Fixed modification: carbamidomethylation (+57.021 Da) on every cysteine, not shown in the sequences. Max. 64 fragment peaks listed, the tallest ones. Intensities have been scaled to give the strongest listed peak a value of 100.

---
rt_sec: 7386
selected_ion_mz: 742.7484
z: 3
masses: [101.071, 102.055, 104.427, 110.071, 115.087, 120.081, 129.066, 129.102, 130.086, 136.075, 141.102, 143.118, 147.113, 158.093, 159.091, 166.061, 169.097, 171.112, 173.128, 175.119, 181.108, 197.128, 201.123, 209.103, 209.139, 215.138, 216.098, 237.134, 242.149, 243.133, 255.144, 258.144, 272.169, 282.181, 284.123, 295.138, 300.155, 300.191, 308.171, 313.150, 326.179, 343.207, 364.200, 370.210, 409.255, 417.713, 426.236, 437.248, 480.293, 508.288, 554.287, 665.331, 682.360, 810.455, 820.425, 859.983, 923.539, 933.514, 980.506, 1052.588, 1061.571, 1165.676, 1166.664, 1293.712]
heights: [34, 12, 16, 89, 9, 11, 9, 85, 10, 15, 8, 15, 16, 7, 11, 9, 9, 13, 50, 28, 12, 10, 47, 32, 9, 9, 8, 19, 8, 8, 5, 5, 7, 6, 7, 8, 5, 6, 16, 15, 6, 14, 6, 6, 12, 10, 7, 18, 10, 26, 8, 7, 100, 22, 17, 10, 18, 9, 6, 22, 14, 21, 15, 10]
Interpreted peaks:
y_1	175.12
y_3	343.21
y_6	682.36
y_7	810.46
y_8	923.54
y_9	1052.59
y_10	1165.68
y_11	1293.71
y_15^2+	859.98
b_2	201.12
b_3	300.19
b_4	437.25
b_5	508.29
b_8	820.43
b_9	933.51
b_10	1061.57
y_1-NH3	158.09
y_3-NH3	326.18
y_6-NH3	665.33
b_3-H2O	282.18
a_2	173.13
a_4	409.26
a_5	480.29
internal AP-CO	141.10
internal AP	169.10
internal HA-CO	181.11
internal HA	209.10
internal VH-CO	209.14
internal IE-CO	215.14
internal SQ	216.10
internal VH	237.13
internal QL	242.15
internal IE	243.13
internal PSQ-H2O	295.14
internal VHA	308.17
internal PSQ	313.15
internal QLQ	370.21
internal PSQL	426.24
immonium Q	101.07
immonium E	102.06
immonium H	110.07
Peptide: TVVHAPSQLQIELKPNQPAR
Reliability: 0.99
Alternative assignments: -
Mods: none
Elemental formula: C98H164N30O29
Monoisotopic mass: 2225.2280 Da
Matched intensity: 72%
Backbone bonds with an ion: 13 of 19
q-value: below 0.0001
Source protein: N-acetyltransferase YedL (L490_4259, A0ABR4RIH7)
Protein's organism: Bordetella bronchiseptica
Order not fixed by the main ion series: T1-V2, P6-Q8, P15-Q17, P18-A19

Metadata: Taxon: Bordetella bronchiseptica. The study examines how Bordetella species cope with copper excess. Bacteria grown in Stainer-Scholte medium with or without 2 mM CuSO4 were analysed by shotgun proteomics of soluble and insoluble fractions to find copper-induced proteins. Conditions of this sample: material: cells; medium: Stainer-Scholte medium. The proteins had been digested by trypsin. Acquisition was done on Q Exactive.